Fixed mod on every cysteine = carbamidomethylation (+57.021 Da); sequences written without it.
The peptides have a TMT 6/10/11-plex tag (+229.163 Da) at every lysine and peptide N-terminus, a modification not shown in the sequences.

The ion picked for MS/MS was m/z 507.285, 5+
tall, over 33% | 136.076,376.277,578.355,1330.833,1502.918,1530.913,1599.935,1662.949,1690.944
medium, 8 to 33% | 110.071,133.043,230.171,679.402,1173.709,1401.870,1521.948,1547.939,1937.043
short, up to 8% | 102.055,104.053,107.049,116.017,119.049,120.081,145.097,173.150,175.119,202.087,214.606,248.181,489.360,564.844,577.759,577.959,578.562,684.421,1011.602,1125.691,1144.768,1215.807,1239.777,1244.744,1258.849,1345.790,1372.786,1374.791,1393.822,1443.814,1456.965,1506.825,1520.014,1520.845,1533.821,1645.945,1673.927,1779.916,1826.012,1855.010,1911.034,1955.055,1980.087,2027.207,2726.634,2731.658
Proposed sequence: EKAKADAECYTAMK
Match confidence: near certain
PTMs: only the fixed ones; Molecular formula: C99[13C]16H190N22[15N]4O32S2; Share of listed intensity explained: 74%; Cleavages seen: 9 of 13; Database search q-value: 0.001; Source protein: Erlin-2 (ERLIN2, O94905); Position in protein: 254-267; Precursor neutral mass: 2531.389 Da
Fragment annotation:
m/z 102.055: Imm-E
m/z 104.053: Imm-M
m/z 133.043: Imm-C(cam)
m/z 136.076: Imm-Y
m/z 230.171: tag ion
m/z 376.277: y(1)
m/z 578.355: y(3)
m/z 679.402: y(4)
m/z 1144.768: b(4)
m/z 1215.807: b(5)
m/z 1330.833: b(6)
m/z 1401.870: b(7)
m/z 1502.918: a(8)
m/z 1530.913: b(8)
m/z 1662.949: a(9)
m/z 1673.927: b(9)-NH3
m/z 1690.944: b(9)
m/z 1937.043: b(11)-H2O
m/z 1955.055: b(11)

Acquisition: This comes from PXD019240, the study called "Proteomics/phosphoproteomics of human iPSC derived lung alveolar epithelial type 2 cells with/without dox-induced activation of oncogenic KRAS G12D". Species: Homo sapiens. The sample: strain: iPSC line with NKX2-1 GFP and SFTPC tdTomato reporters; material: iPSC-derived alveolar epithelial type 2 cells; genotype: doxycycline-inducible KRAS G12D in AAVS1; extract: whole proteome; tmt mix: doxycycline vs vehicle. Proteins were subjected to digestion with trypsin. The experiment used Q Exactive HF-X as its mass spectrometer. Where isotope peaks gave a fragment's charge, it was converted to its singly charged m/z.